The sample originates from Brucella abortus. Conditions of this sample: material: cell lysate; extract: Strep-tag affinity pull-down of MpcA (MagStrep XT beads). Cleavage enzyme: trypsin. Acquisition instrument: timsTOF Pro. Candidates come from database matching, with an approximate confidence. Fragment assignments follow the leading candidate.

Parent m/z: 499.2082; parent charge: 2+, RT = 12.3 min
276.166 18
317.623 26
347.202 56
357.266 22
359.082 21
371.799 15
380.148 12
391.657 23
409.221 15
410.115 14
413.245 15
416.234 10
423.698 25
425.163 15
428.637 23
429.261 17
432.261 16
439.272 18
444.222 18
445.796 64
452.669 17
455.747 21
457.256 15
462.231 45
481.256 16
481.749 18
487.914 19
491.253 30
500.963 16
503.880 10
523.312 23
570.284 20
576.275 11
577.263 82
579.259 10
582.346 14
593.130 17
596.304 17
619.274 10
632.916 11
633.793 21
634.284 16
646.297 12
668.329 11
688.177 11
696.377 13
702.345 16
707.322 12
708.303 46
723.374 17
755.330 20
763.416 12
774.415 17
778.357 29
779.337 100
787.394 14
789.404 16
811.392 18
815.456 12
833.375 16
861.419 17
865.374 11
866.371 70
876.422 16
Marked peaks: {"y2": 276.17, "y3": 347.20, "y4": 462.23, "y5": 577.26, "y6": 708.30, "y7": 779.34, "y8": 866.37, "y4-H2O": 444.22}
Top candidate: MSAMDN(deam)ATR (confidence 99%)
Modified residues: deamidation on N6
Chemical formula: C37H64N12O16S2
Monoisotopic mass: 996.4005 Da
Error: +1.4 ppm
Cleavages seen: 7 of 8
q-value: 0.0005
From protein: ATP synthase gamma chain (atpG, Q57B87)
Species: Brucella abortus
Precursor neutral mass: 996.402 Da
Stretches of unproven order: T8-R9